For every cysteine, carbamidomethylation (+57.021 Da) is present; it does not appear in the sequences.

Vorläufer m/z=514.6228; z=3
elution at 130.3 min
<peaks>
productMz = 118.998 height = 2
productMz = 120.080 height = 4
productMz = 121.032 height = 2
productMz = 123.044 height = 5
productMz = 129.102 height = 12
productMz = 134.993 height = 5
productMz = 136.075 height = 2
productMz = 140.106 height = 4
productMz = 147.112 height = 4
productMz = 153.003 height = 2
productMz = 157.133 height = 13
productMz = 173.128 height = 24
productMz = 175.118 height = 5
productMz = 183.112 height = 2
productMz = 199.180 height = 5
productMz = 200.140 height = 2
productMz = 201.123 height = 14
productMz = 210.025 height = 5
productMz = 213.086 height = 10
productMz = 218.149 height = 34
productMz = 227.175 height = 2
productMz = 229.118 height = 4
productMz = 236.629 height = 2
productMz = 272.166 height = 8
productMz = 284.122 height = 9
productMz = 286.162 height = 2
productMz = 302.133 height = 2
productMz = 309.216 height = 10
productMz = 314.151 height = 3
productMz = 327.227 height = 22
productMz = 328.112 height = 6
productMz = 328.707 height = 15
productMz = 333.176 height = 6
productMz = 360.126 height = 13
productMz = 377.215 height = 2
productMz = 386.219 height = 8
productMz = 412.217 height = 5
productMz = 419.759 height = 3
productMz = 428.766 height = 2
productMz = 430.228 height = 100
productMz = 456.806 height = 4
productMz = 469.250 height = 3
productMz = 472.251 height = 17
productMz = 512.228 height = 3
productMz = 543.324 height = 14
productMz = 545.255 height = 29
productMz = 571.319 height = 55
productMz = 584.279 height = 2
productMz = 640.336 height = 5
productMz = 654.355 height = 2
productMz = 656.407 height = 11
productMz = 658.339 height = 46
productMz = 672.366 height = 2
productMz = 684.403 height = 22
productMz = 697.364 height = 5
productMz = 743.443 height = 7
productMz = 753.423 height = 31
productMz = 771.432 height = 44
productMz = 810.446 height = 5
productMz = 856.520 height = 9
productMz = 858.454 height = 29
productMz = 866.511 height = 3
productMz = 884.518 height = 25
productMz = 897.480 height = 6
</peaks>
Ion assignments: 129.10 is y1-H2O, 147.11 is y1, 173.13 is a2, 183.11 is b2-H2O, 199.18 is LL-CO internal, 200.14 is y2-H2O, 201.12 is b2, 213.09 is DP internal, 218.15 is y2, 227.18 is LL internal, 229.12 is LD internal, 236.63 is b4^2, 284.12 is PDA internal, 286.16 is b5^2, 328.11 is DPD internal, 333.18 is y3, 377.22 is b7-H2O^2, 386.22 is b7^2, 412.22 is y4-H2O, 430.23 is y4, 472.25 is b4, 543.32 is a5, 545.26 is y5, 571.32 is b5, 656.41 is a6, 658.34 is y6, 684.40 is b6, 743.44 is a7, 753.42 is b7-H2O, 771.43 is b7, 856.52 is a8, 858.45 is y8, 866.51 is b8-H2O, 884.52 is b8
First choice: SLRDVISLLDPDAK [0.99]
Modified residues: none; Chemical formula: C67H116N18O23; Theoretical neutral mass: 1540.8461 Da; Error: +0.3 ppm; Explained intensity: 78%; Bonds covered: 11 of 13; Organism: Pseudomonas aeruginosa

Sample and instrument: The biological source of the sample is Pseudomonas aeruginosa PAO1. Experimental condition: strain: PAO1; material: cell lysate; medium: iron-starvation medium. Digestion was done with trypsin. The instrument in this experiment was Q Exactive.